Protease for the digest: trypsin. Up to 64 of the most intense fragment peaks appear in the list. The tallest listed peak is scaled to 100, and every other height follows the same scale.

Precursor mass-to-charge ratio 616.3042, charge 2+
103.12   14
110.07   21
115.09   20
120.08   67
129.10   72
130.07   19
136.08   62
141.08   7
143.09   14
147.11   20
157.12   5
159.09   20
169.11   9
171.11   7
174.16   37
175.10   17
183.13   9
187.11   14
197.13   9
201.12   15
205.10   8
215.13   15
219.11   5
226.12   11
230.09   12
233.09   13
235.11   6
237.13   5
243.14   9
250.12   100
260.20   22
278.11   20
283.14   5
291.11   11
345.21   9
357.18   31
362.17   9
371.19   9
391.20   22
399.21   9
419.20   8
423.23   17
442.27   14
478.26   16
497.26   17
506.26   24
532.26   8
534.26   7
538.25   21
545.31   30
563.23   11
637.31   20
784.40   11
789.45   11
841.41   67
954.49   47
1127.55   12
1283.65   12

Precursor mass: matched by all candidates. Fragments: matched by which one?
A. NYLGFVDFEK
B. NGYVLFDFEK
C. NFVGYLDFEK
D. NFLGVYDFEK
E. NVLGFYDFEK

A

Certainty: 99%
Peak labels: 120.08: immonium F, 136.08: immonium Y, 147.11: y1, 171.11: int. LG, 205.10: int. GF, 250.12: a2, 278.11: b2, 362.17: int. FVD, 391.20: b3, 423.23: y3, 538.25: y4, 637.31: y5, 784.40: y6, 841.41: y7, 954.49: y8